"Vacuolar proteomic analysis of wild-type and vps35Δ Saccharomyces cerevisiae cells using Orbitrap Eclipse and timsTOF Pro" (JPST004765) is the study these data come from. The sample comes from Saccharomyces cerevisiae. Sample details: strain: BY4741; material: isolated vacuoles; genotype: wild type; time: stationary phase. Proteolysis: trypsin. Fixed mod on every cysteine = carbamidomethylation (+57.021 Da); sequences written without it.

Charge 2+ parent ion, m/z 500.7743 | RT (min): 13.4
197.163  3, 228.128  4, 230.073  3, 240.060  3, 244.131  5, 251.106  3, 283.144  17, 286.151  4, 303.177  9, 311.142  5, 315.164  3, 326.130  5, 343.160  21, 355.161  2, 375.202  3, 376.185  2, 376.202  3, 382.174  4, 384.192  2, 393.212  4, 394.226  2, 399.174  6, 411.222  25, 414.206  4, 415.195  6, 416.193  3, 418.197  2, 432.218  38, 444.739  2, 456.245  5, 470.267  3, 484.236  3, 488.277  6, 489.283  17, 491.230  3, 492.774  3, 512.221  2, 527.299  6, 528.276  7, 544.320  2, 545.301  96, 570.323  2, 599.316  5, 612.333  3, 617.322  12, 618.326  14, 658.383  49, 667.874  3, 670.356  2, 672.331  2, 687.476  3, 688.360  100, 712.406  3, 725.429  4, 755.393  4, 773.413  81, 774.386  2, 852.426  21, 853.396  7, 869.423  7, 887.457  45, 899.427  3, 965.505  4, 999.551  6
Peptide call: LNDLLEQR (99%)
Modified residues: none
Explained intensity: 51%
Source protein: V-type proton ATPase subunit a, Golgi isoform (STV1, P37296)
Position in protein: 144-151
Species: Saccharomyces cerevisiae
Precursor neutral mass: 999.534 Da
Interpreted peaks:
- y2-NH3, 286.151
- y2, 303.177
- a3, 315.164
- b3-NH3, 326.130
- b3, 343.160
- y3-H2O, 414.206
- y3-NH3, 415.195
- y3, 432.218
- b4, 456.245
- y4-NH3, 528.276
- y4, 545.301
- y5, 658.383
- y6, 773.413
- y7, 887.457